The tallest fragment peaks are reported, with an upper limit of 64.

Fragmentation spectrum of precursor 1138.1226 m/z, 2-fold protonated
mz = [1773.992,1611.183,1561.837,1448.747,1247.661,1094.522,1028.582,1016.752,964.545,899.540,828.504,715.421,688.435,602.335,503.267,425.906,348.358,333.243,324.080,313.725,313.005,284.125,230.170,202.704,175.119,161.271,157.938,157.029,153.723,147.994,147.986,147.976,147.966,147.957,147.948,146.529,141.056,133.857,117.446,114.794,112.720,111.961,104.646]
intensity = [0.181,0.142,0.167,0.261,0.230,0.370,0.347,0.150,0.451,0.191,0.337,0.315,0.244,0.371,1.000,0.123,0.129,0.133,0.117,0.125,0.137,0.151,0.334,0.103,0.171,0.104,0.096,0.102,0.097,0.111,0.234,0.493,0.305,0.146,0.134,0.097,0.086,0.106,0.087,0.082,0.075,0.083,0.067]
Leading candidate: [+229.1629]-TGDVLLAEPADFESLLLSR
Conf.: 0.99
Other possibilities: none
Modifications: a TMT 6/10/11-plex tag on the N-terminus | Calculated monoisotopic mass: 2274.2310 Da | Intensity explained: 47% | Backbone bonds with an ion: 9 of 18 | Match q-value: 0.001 | Measured neutral mass: 2274.231 Da
Peak labels: y1 (175.12); cleaved tag (230.17); internal PAD (284.13); b3 (503.27); b4 (602.34); y6 (688.44); b5 (715.42); b6 (828.50); b7 (899.54); y8 (964.55); b8 (1028.58); y11 (1247.66)

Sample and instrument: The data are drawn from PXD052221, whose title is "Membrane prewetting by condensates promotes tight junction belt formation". Biological source: Canis lupus familiaris. Proteins were digested with trypsin. The spectra were recorded on Orbitrap Fusion Lumos.